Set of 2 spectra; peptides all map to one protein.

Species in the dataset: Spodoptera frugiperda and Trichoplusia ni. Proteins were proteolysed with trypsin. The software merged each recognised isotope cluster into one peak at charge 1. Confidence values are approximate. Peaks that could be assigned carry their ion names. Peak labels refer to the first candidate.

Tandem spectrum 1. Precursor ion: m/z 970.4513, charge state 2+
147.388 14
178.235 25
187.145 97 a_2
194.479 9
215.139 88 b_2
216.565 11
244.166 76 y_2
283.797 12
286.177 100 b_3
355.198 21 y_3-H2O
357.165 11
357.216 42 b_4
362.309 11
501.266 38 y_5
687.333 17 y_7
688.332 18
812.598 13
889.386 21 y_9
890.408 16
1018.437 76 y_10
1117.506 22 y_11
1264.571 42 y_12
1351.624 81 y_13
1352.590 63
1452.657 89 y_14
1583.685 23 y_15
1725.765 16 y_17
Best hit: TLAAMTSFVESDGEGAEPK (confidence 99%)

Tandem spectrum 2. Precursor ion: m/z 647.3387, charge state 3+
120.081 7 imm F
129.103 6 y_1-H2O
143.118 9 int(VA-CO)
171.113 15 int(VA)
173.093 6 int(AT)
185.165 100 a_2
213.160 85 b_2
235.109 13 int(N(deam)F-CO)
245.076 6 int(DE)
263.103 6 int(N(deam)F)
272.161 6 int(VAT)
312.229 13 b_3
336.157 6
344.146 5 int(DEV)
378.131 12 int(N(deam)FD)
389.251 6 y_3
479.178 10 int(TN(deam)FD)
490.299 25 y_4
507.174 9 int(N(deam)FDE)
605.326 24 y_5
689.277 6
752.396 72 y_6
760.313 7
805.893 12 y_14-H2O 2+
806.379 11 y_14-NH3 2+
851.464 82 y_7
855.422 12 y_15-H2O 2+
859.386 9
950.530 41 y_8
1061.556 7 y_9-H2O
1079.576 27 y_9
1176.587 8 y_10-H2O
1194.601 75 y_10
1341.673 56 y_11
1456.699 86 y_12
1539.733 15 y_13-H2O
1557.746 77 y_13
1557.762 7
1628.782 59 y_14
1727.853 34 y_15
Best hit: VLVATN(deam)FDEVVFDTNKK (confidence 95%)

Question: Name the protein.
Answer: Protein disulfide-isomerase (LOC113501048, A0A7E5WAY7, Trichoplusia ni).

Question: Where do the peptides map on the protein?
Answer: VLVATNFDEVVFDTNKK (369-385), TLAAMTSFVESDGEGAEPK (458-476).

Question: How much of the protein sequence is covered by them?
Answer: Coverage by residue: 36 of 494 (7%).